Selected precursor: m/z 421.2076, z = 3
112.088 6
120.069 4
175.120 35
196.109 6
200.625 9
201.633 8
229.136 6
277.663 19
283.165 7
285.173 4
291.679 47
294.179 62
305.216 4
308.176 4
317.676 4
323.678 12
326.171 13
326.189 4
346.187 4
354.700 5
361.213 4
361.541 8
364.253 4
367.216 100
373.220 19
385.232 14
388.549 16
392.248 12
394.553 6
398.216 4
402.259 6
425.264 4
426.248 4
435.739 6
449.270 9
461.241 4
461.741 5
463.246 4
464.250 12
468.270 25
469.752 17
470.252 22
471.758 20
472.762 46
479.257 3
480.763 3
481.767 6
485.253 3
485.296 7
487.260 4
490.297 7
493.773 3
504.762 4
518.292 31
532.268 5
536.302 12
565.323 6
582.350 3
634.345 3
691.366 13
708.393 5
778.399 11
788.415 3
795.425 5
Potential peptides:
1. [+304.2071]-SGS[+79.9663]PM[+15.9949]ARR [99%]
PTMs: a TMTpro tag on the N-terminus, phosphorylation on S3 and oxidation on M5; Elemental formula: C41[13C]7H86N15[15N]2O18PS; Matched intensity: 28%; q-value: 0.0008; Protein: Myelin basic protein (Mbp, P04370); Position in protein: 243-250; Organism: Mus musculus; Measured neutral mass: 1260.601 Da
Annotated peaks:
112.088 6 imm(R-17)
120.069 4 ?
175.120 35 y1
196.109 6 ?
200.625 9 ?
201.633 8 y3^2
229.136 6 ?
277.663 19 ?
283.165 7 ?
285.173 4 ?
291.679 47 y5-64^2
294.179 62 ?
305.216 4 whole tag
308.176 4 ?
317.676 4 ?
323.678 12 y5^2
326.171 13 ?
326.189 4 ?
346.187 4 ?
354.700 5 ?
361.213 4 ?
361.541 8 ?
364.253 4 a1
367.216 100 ?
373.220 19 ?
385.232 14 y3-17
388.549 16 prec-98^3
392.248 12 b1
394.553 6 ?
398.216 4 ?
402.259 6 y3
425.264 4 ?
426.248 4 ?
435.739 6 ?
449.270 9 b2
461.241 4 ?
461.741 5 ?
463.246 4 ?
464.250 12 ?
468.270 25 ?
469.752 17 ?
470.252 22 ?
471.758 20 ?
472.762 46 ?
479.257 3 ?
480.763 3 ?
481.767 6 ?
485.253 3 ?
485.296 7 y4-64
487.260 4 ?
490.297 7 ?
493.773 3 ?
504.762 4 ?
518.292 31 b3-98
532.268 5 y4-17
536.302 12 ?
565.323 6 ?
582.350 3 y5-64
634.345 3 ?
691.366 13 ?
708.393 5 ?
778.399 11 ?
788.415 3 ?
795.425 5 ?

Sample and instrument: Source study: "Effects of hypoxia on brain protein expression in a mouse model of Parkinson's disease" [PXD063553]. The sample material stems from Mus musculus. The study tests whether chronic continuous hypoxia (11% oxygen) prevents neurodegeneration in a mouse Parkinson's disease model made by intrastriatal injection of alpha-synuclein preformed fibrils, with alpha-synuclein monomer as the control. Substantia nigra proteomes and phosphoproteomes from four groups (monomer or fibril injection, each under normoxia or hypoxia) were quantified by TMTpro multiplexing. Experimental condition: strain: C57BL/6J; material: substantia nigra; extract: phosphopeptide enrichment (Fe-NTA); method: TMTpro multiplex, Orbitrap LC-MS/MS; mixed conditions: alpha-synuclein monomer or preformed fibril injection, normoxia (21% oxygen) or hypoxia (11% oxygen). Proteins were subjected to digestion with trypsin. Which fragmentation method? HCD.